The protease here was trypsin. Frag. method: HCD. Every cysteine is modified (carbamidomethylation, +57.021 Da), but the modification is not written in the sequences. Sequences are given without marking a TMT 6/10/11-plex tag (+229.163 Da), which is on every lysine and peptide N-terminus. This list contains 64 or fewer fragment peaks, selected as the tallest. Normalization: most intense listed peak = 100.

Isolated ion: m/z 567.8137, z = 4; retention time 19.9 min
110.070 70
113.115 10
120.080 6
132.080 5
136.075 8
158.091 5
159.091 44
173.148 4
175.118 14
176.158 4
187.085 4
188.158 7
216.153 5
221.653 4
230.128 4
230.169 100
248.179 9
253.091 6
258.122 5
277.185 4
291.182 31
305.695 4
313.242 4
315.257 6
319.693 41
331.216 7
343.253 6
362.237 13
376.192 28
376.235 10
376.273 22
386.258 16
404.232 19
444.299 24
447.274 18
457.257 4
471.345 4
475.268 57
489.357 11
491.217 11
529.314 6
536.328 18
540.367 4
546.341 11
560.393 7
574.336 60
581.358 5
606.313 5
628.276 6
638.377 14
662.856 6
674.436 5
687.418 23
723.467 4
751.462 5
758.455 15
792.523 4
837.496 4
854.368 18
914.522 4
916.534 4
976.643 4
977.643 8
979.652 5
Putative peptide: SSAVLAWLKPEHDGGSR (99%)
Modifications: only the fixed ones | Chemical formula: C95[13C]8H164N26[15N]2O29 | Theoretical neutral mass: 2267.2428 Da | Precursor error: -7.5 ppm | Intensity explained: 60% | Backbone bonds with an ion: 12 of 16 | Precursor neutral mass: 2267.226 Da
Ions assigned: 175.12: y1, 376.19: y4, 491.22: y5, 628.28: y6, 854.37: y8, 606.31: y9²⁺, 662.86: y10²⁺, 404.23: b2, 475.27: b3, 574.34: b4, 687.42: b5, 758.46: b6, 158.09: y1-NH3, 457.26: b3-H2O, 376.24: a2, 447.27: a3, 546.34: a4, 230.13: int. AW-CO, 253.09: int. HD, 258.12: int. AW, 471.35: int. LK, 110.07: H immonium, 159.09: W immonium, 230.17: tag ion